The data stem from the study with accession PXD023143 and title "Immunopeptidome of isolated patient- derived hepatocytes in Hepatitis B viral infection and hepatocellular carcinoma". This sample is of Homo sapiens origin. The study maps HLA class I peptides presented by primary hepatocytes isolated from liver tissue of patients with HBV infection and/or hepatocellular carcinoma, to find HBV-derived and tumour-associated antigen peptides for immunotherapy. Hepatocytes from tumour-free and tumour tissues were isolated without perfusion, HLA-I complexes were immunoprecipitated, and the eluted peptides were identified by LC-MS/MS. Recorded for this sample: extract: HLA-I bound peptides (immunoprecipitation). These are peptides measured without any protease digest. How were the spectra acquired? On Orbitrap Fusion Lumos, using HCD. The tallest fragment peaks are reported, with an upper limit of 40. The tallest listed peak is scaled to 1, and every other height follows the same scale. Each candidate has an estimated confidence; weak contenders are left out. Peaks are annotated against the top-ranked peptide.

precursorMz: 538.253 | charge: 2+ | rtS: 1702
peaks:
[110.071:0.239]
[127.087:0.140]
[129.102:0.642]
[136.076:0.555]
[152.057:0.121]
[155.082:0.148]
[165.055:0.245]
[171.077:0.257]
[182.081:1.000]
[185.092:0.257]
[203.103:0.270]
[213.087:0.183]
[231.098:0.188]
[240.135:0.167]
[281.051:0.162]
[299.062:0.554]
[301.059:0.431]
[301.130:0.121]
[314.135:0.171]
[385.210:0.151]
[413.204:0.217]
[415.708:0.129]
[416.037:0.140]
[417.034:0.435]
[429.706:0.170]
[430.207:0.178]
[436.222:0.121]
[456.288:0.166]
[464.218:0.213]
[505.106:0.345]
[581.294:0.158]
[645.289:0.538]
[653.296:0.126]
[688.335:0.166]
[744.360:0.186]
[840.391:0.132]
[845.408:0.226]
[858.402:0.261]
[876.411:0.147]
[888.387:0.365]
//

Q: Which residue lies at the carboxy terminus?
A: That is tyrosine (Y).

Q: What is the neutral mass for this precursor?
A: With 1.00728 as the proton mass, (m/z − 1.00728) × 2 = 1074.491 Da.

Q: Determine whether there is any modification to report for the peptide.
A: Affirmative: oxidation on M6.

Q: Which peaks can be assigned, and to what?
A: {"Y immonium": 136.08, "y1+": 182.08, "a2+": 203.10, "b2-H2O+": 213.09, "b2+": 231.10, "b3-H2O+": 314.14, "b4-H2O+": 413.20, "KM[+15.9949]ST internal": 464.22, "y5-CH4SO+": 581.29, "y5+": 645.29, "b6-H2O+": 688.34, "y6+": 744.36, "y7+": 845.41, "b8-H2O+": 876.41}

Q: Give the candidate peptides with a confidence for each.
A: ETTVKM[+15.9949]STY
Posterior probability: 0.99